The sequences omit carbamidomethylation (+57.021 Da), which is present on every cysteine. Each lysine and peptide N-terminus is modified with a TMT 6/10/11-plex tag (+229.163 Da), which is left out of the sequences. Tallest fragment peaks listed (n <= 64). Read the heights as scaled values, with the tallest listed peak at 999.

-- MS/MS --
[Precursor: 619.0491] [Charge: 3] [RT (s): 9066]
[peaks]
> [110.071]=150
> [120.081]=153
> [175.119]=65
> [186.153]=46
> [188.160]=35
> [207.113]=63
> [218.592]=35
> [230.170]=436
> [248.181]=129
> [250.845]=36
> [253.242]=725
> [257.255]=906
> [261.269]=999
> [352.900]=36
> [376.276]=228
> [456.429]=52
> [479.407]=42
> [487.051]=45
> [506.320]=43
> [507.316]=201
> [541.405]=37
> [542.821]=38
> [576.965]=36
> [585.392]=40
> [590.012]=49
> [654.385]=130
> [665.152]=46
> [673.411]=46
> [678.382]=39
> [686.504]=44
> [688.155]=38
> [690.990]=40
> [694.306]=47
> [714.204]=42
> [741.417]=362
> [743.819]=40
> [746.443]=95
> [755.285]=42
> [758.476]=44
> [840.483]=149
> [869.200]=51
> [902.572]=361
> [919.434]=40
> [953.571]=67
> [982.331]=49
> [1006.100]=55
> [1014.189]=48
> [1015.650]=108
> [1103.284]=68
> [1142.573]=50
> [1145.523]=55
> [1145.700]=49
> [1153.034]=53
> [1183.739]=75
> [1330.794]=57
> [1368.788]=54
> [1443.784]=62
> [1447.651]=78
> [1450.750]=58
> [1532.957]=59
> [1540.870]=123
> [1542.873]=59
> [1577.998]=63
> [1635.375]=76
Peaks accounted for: 120.081 (immonium F); 230.170 (intact tag); 376.276 (y1); 507.316 (y2); 654.385 (y3); 686.504 (b2); 741.417 (y4); 840.483 (y5); 902.572 (b4); 953.571 (y6); 1015.650 (b5); 1183.739 (b7-H2O)
Plausible peptides:
1. KVTDLVSFMK, confident
Modified residues: only the fixed ones
Molecular formula: C77[13C]12H150N15[15N]3O21S
Calculated mass: 1854.1257 Da
Bonds covered: 7 of 9
Protein match: Protein disulfide isomerase family A, member 5 (MGAL_10B034982, A0A8B6H751)
Position in protein: 281-290
Organism: Mytilus galloprovincialis
Neutral mass: 1854.125 Da
Order not shown by the fragments: K1-V2, T3-D4

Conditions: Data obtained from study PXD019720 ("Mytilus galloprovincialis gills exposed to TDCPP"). Species sampled: Mytilus galloprovincialis. Sample conditions: run type: fraction series; material: gills; mixed conditions: control, solvent control (acetone) and TDCPP 10 µg/L at 7 and 28 days; extract: high pH reversed-phase peptide fraction; fraction: fraction 8. Digestion of the proteins employed trypsin. Measurements were performed with LTQ Orbitrap Elite as the instrument.